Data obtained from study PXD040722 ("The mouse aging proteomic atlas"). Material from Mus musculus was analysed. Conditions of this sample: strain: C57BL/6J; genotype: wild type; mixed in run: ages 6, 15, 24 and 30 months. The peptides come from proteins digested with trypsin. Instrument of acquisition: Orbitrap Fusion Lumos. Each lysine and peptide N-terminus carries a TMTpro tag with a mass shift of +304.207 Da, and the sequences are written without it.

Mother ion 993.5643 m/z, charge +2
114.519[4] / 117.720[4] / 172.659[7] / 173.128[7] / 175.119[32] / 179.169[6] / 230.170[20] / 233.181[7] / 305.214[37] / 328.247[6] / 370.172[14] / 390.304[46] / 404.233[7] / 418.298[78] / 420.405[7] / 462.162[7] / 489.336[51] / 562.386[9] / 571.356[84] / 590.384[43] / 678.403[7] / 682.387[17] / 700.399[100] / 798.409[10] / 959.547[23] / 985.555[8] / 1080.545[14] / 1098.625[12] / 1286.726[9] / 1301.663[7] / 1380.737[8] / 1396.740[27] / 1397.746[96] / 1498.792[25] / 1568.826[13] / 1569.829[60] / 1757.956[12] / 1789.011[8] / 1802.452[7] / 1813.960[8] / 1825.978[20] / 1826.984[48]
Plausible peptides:
#1 IATPSNALVDEPVSIR - very high, 99%
PTMs: only the fixed ones; Elemental formula: C81[13C]7H149N21[15N]2O28; Precursor error: +1.1 ppm; Matched intensity: 57%; Cleavages seen: 7 of 15; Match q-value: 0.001; Neutral mass: 1985.114 Da; Peptide ends: one end was not made by the enzyme
Labelled peaks:
y1	175.119
intact tag	305.214
internal-PSNA	370.172
a1	390.304
b1	418.298
b2	489.336
a3	562.386
y5	571.356
b3	590.384
y6-H2O	682.387
y6	700.399
b7	959.547
b10	1286.726
y13	1396.740
y15	1568.826